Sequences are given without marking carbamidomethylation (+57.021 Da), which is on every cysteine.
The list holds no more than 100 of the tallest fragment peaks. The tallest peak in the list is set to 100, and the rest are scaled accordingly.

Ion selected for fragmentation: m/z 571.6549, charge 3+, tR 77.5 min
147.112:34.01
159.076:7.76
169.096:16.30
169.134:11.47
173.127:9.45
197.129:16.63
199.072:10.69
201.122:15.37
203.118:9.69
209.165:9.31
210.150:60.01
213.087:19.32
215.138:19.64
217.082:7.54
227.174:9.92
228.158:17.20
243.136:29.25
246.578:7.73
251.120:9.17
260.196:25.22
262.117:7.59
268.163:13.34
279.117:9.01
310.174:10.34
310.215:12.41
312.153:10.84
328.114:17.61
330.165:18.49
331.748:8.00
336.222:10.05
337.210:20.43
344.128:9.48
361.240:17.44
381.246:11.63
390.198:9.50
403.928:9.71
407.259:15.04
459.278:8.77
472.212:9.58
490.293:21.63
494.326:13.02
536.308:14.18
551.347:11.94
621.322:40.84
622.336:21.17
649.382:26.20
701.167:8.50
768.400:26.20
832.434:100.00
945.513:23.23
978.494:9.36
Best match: APVILGSPDDVLEFLK
How sure: secure
Molecular formula: C80H129N17O24 | Calculated mass: 1711.9396 Da | Error: +1.9 ppm | Matched intensity: 36% | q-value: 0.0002 | Species: Homo sapiens
Identified fragments:
147.112: y_1
260.196: y_2
407.259: y_3
536.308: y_4
649.382: y_5
978.494: y_8
169.096: b_2
268.163: b_3
381.246: b_4
494.326: b_5
551.347: b_6
832.434: b_9-H2O
328.114: internal PDD
390.198: internal LEF

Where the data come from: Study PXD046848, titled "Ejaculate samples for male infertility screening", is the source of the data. Species sampled: Homo sapiens. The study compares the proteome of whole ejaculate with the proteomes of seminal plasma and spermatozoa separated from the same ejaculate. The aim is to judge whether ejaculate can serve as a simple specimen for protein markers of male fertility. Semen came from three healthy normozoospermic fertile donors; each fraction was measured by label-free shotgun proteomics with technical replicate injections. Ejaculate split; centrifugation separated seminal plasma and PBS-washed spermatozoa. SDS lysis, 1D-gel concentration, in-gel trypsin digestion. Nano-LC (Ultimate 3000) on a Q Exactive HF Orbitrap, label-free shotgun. Conditions of this sample: material: seminal plasma; clinical group: healthy normozoospermic fertile. Peptides were generated by digestion with trypsin. Which instrument? Q Exactive HF.